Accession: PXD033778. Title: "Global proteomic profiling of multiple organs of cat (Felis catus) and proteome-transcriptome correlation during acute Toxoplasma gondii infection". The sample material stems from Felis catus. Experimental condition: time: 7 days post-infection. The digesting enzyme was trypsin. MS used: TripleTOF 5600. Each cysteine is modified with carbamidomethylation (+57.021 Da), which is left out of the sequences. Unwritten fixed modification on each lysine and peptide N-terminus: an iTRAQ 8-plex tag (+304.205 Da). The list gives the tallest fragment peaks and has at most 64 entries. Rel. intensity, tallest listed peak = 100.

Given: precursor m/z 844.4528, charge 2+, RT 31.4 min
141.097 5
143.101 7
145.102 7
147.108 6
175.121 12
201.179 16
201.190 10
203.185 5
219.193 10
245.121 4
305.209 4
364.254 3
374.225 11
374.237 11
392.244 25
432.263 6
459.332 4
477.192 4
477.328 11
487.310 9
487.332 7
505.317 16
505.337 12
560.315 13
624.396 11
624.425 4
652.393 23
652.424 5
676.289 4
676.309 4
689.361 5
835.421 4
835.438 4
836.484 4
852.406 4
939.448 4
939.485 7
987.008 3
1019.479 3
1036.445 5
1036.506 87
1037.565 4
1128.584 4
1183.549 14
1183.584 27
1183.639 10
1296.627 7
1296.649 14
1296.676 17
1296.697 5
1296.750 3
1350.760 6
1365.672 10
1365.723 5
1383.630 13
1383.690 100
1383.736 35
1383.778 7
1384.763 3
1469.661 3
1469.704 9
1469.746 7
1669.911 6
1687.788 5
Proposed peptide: SLFPSYEQAVSR (prob. 99%)
Error: +1.6 ppm | Intensity explained: 41% | Bond coverage: 9 of 11 | Species: Felis catus | Order not shown by the fragments: A9-S11
Annotation:
175.121,y1
245.121,y2-NH3
364.254,a1
392.244,b1
432.263,y4
477.328,a2
487.310,b2-H2O
505.337,b2
560.315,y5
624.396,a3
652.393,b3
676.289,internal PSYEQA
689.361,y6
835.438,parent-H2O++
836.484,b5
852.406,y7
939.448,y8
1019.479,y9-NH3
1036.506,y9
1128.584,b7
1183.584,y10
1296.649,y11